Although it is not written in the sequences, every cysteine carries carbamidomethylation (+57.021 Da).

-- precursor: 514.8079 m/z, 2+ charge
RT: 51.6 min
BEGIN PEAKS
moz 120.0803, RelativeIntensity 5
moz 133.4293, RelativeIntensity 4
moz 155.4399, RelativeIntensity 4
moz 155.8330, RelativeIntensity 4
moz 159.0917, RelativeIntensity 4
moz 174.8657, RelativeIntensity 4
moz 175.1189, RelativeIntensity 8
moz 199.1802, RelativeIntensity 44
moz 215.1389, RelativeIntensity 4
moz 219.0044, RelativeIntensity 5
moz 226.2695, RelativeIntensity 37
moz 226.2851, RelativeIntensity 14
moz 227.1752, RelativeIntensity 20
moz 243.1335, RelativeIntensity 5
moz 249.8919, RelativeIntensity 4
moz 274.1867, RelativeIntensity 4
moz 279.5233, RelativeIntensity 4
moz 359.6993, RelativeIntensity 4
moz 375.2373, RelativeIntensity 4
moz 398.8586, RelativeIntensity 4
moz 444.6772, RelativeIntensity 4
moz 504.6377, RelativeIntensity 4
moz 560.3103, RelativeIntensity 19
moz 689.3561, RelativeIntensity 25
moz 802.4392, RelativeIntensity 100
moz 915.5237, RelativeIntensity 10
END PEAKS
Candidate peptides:
  IILENATVR 99%
Mods: none
Chemical formula: C45H81N13O14
Theoretical neutral mass: 1027.6026 Da
Cleavages seen: 7 of 8
Marked peaks:
175.1189 y1
274.1867 y2
375.2373 y3
560.3103 y5
689.3561 y6
802.4392 y7
915.5237 y8
227.1752 b2
199.1802 a2
215.1389 int. LE-CO
243.1335 int. LE

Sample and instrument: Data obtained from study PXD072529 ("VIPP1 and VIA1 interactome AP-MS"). The study covers Synechocystis sp. PCC 6803 and Chlamydomonas reinhardtii. Cleaved with trypsin. Dissociation method: HCD.